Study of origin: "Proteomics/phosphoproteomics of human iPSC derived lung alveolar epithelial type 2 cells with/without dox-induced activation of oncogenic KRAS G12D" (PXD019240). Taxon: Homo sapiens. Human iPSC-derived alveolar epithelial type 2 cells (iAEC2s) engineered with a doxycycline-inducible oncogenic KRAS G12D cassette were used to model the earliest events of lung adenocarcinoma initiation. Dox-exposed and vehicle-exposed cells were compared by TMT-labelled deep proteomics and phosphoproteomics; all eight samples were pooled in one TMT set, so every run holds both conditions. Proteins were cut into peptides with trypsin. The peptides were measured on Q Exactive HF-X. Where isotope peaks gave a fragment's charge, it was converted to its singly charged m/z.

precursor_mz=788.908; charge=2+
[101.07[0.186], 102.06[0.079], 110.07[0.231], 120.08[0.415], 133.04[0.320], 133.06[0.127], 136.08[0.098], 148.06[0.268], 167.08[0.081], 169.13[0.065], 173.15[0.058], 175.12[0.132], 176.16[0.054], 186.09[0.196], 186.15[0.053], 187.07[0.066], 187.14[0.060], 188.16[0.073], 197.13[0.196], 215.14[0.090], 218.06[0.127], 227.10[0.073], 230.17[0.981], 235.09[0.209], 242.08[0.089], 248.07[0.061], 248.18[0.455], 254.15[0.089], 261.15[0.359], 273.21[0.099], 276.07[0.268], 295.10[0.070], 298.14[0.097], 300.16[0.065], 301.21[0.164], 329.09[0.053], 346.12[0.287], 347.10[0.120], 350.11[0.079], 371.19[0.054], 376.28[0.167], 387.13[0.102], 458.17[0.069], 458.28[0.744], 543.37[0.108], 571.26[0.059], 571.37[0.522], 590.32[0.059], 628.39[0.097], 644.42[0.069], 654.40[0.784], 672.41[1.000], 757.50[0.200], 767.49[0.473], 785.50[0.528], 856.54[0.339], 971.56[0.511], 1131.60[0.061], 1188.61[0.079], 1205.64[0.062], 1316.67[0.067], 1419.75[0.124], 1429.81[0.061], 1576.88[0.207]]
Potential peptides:
  [TMT6plex]-K[Succinyl]ITIADC[Carbamidomethyl]GQLE, fairly confident, 90%
Modified residues: a TMT 6/10/11-plex tag on the N-terminus, succinylation on K1 and carbamidomethylation on C7
Share of listed intensity explained: 71%
Protein match: Peptidyl-prolyl cis-trans isomerase A (PPIA, P62937)
Species: Homo sapiens
Observed mass: 1575.801 Da
Residues whose order the peaks leave open: none
Labelled peaks:
101.07 Q immonium
102.06 E immonium
133.04 C(cam) immonium
148.06 y1
186.09 int(GQ)
187.07 int(AD)
187.14 int(IT-CO)
197.13 int(IT-H2O)
215.14 int(IT)
218.06 int(C[Carbamidomethyl]G)
230.17 tag ion
248.07 int(DC[Carbamidomethyl]-CO)
261.15 y2
276.07 int(DC[Carbamidomethyl])
300.16 int(IAD)
346.12 int(C[Carbamidomethyl]GQ)
347.10 int(ADC[Carbamidomethyl])
371.19 y3-H2O
458.28 b1
543.37 a2
571.37 b2
644.42 a3
654.40 b3-H2O
672.41 b3
757.50 a4
767.49 b4-H2O
785.50 b4
856.54 b5
971.56 b6
1131.60 b7
1188.61 b8
1316.67 b9